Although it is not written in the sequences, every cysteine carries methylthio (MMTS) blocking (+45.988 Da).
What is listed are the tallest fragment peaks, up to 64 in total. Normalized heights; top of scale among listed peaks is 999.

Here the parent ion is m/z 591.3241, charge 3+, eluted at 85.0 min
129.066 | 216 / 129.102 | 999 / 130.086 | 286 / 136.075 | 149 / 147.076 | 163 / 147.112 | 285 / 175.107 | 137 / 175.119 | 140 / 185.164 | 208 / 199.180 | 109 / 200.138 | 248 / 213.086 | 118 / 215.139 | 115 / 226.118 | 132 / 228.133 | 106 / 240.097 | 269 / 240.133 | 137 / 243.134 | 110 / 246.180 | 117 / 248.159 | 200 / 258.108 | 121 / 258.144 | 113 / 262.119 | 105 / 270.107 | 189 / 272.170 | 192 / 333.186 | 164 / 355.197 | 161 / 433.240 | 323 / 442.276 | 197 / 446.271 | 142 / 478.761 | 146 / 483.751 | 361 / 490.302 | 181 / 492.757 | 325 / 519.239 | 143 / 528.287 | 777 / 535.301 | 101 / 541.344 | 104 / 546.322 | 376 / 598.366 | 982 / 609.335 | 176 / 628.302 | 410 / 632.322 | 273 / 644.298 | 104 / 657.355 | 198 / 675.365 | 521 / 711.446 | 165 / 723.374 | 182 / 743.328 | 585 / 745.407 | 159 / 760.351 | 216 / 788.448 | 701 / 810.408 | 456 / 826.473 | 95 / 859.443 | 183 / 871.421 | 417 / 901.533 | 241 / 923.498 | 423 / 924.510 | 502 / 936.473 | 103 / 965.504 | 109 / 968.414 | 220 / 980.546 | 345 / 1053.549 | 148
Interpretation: NIREDDKLLELGQTK (confidence 0.99)
Mods: none
Chemical formula: C75H130N22O27
Precursor mass error: +1.6 ppm
Intensity explained: 40%
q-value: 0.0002
Protein match: Eisosome protein 1 (EIS1, Q05050)
Measured neutral mass: 1770.950 Da
Order not shown by the fragments: N1-I2, R3-D5, G12-Q13
Labelled peaks:
y1-H2O	129.102
y1-NH3	130.086
y1	147.112
a2	200.138
b2	228.133
y2	248.159
y4	433.240
b8-H2O 2+	483.751
b8 2+	492.757
y5	546.322
b5	628.302
y6-H2O	657.355
y6	675.365
b6	743.328
y7	788.448
b7	871.421
y8	901.533

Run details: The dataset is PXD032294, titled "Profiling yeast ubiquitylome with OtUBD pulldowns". Organism(s): Saccharomyces cerevisiae. Sample conditions: material: whole cell lysate, affinity pulldown eluate; medium: YPD; time: mid-exponential phase. Protein digestion was performed with trypsin. Spectra from Q Exactive.